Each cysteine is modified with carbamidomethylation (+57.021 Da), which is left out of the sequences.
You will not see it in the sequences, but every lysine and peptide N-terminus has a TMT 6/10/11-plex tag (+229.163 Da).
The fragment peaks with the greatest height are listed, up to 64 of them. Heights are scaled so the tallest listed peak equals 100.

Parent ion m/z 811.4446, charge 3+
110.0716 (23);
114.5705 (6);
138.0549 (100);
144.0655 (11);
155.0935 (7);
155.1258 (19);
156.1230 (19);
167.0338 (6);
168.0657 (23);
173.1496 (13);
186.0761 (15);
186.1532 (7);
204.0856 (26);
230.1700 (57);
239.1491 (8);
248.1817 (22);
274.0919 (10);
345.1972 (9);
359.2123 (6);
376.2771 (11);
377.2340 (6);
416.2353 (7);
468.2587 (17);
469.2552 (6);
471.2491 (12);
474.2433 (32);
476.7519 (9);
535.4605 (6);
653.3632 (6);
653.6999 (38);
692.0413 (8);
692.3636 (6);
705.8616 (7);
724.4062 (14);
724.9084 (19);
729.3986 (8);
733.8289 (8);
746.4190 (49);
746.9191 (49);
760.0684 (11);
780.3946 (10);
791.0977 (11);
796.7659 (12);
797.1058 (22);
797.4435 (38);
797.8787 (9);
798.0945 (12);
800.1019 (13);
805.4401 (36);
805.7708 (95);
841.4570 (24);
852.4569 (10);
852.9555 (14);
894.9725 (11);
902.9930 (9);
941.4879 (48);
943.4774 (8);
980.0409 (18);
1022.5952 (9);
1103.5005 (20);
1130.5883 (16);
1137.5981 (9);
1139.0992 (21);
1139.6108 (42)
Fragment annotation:
m/z 230.1700: cleaved tag
m/z 359.2123: b(1)
m/z 376.2771: y(1)
m/z 468.2587: int. DVRP
m/z 471.2491: b(6)^2
m/z 474.2433: b(2)
m/z 653.6999: y(12)^3
m/z 692.0413: y(13)^3
m/z 705.8616: b(10)^2
m/z 729.3986: b(4)
m/z 746.4190: y(8)^2
m/z 746.9191: y(8)^2 13C
m/z 805.4401: prec-H2O^3
m/z 805.7708: prec-NH3^3
m/z 852.4569: y(10)^2
m/z 852.9555: y(10)^2 13C
m/z 941.4879: b(6)
m/z 980.0409: y(12)^2
m/z 1022.5952: y(4)
m/z 1139.6108: b(8)
Likeliest peptide: EDVRPDTPRDECKK
Match confidence: very high, 99%
Next best: n/a
Elemental formula: C94[13C]12H177N26[15N]3O33S
Theoretical neutral mass: 2431.3098 Da
Mass error: +0.9 ppm
Intensity explained: 46%
Backbone bonds with an ion: 7 of 13
Observed mass: 2431.312 Da
Order not fixed by the main ion series: V3-R4, P5-D6, T7-P8, R9-D10, E11-K13

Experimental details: The specimen is from Canis lupus familiaris. Proteolysis was carried out with trypsin. Note that the instrument was Q Exactive Plus.